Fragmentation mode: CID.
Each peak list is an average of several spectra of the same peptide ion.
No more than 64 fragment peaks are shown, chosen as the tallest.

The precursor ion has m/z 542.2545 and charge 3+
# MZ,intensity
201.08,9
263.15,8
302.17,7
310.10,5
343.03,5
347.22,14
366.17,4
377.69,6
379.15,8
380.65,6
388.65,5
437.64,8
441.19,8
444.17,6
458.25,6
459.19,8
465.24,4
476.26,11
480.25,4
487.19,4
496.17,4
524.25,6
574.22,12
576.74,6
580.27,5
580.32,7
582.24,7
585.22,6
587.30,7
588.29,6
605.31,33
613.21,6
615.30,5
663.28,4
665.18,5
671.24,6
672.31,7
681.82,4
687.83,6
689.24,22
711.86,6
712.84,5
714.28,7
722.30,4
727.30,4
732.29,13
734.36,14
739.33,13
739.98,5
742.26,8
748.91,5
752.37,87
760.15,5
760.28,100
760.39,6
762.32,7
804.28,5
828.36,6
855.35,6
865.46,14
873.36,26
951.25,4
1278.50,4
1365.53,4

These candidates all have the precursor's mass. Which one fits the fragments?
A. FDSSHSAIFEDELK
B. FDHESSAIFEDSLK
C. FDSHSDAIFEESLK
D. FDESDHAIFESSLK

C (FDSHSDAIFEESLK). Count the b and y ions that match: 5 for A, 6 for B, 15 for C and 5 for D.

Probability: 0.99
Fragment ions: 347.22 (y3), 476.26 (y4), 605.31 (y5), 752.37 (y6), 865.46 (y7), 681.82 (y12++), 739.33 (y13++), 487.19 (b4), 574.22 (b5), 689.24 (b6), 760.28 (b7), 380.65 (b7++), 873.36 (b8), 1278.50 (b11), 1365.53 (b12), 458.25 (y4-H2O), 587.30 (y5-H2O), 588.29 (y5-NH3), 734.36 (y6-H2O), 671.24 (b6-H2O), 742.26 (b7-H2O), 855.35 (b8-H2O), 459.19 (a4), 732.29 (a7)